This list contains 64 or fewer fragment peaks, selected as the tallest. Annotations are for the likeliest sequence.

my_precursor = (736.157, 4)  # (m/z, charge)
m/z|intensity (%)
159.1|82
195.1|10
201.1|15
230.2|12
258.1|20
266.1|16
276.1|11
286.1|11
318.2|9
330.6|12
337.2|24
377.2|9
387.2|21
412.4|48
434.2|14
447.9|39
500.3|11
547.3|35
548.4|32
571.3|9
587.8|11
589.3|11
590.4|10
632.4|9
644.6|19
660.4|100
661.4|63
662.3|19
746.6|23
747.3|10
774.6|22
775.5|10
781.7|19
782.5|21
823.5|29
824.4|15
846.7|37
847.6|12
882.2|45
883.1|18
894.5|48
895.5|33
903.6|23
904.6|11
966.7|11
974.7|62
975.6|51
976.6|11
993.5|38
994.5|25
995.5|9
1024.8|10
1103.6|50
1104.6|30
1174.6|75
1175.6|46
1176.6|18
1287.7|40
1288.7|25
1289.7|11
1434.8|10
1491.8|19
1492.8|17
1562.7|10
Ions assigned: y4 (548.4); y5 +L (661.4); y6 +L (774.6); y7 +E (903.6); y8 +A (974.7); y9 +E (1103.6); y10 +A (1174.6); y11 +L (1287.7); y12 +F (1434.8); y13 +G (1491.8); y13²⁺ (746.6); y14 +A (1562.7); y14²⁺ (781.7); y15²⁺ +E (846.7); y16²⁺ +A (882.2); y18²⁺ +VW (1024.8); b2 +GH (195.1); b3 +A (266.1); b4 +A (337.2); b6 +PI (547.3); b7 +L (660.4); b8 +Y (823.5); b8²⁺ (412.4); b9 +A (894.5); b9²⁺ (447.9); b10 +V (993.5); a7 (632.4); b5 or y3 (434.2); y11²⁺ or y17-H2O³⁺ (644.6); immonium W (159.1); y5 isotope (662.3); y6 isotope (775.5); b8 isotope (824.4); b9 isotope (895.5); y7 isotope (904.6); b10 isotope (994.5); y9 isotope (1104.6); y10 isotope (1175.6); y11 isotope (1288.7); y13 isotope (1492.8)
Putative peptide: GHAAPILYAVWAEAGFLAEAELLNLR[Label:13C(6)15N(4)]K[Label:13C(6)15N(2)]
Confidence: 0.99
Mods: a heavy SILAC label on R26 and a heavy SILAC label on K27
Monoisotopic mass: 2940.5981 Da
Explained intensity: 79%
Precursor neutral mass: 2940.599 Da

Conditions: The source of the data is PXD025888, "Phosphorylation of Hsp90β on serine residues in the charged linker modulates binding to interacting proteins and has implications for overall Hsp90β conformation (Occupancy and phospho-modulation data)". Sample: Homo sapiens. The peptides were measured on Orbitrap Fusion. Low-resolution MS/MS; allow 0.5 m/z on fragment masses.